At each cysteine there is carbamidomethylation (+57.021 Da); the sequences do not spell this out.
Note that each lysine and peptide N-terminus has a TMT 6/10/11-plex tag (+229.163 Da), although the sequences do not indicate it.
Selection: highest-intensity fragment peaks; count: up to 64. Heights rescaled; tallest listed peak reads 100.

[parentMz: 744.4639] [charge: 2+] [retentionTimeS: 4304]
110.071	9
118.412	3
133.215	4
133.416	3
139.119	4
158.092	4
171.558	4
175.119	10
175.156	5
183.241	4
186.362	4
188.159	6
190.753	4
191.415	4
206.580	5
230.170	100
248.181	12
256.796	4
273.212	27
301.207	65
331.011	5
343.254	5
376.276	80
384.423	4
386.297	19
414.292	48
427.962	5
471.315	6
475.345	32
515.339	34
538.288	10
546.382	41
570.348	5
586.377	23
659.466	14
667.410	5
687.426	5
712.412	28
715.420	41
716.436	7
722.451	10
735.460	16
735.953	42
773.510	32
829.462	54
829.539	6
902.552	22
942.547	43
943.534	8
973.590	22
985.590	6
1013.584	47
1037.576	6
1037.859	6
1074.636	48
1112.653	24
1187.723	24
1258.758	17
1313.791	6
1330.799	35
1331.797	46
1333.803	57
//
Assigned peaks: cleaved tag at 230.170 | a1 at 273.212 | b1 at 301.207 | y1 at 376.276 | a2 at 386.297 | b2 at 414.292 | y2 at 475.345 | b3 at 515.339 | y3 at 546.382 | b4 at 586.377 | y4 at 659.466 | a5 at 687.426 | b5 at 715.420 | parent-H2O^2 at 735.460 | parent-NH3^2 at 735.953 | y5 at 773.510 | b6 at 829.462 | y6 at 902.552 | b7 at 942.547 | y7 at 973.590 | a8 at 985.590 | b8 at 1013.584 | y8 at 1074.636 | b9 at 1112.653 | y9 at 1187.723
Leading candidate: AITAENLAVK
Match confidence: 0.99
Could also be: nothing close
Formula: C61[13C]8H120N14[15N]2O19
Calculated monoisotopic mass: 1486.9125 Da
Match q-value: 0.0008
Taxon: Felis catus
Observed mass: 1486.913 Da
Cleavage: one end was not made by the enzyme
Order not fixed by the main ion series: none

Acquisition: Organism: Felis catus. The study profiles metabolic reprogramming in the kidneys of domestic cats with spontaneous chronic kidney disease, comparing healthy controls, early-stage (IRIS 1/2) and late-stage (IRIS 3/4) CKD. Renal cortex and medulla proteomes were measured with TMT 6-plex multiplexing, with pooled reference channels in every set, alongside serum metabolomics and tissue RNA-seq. Recorded for this sample: material: kidney medulla. The protease here was trypsin. For these measurements the instrument was Orbitrap Fusion Lumos.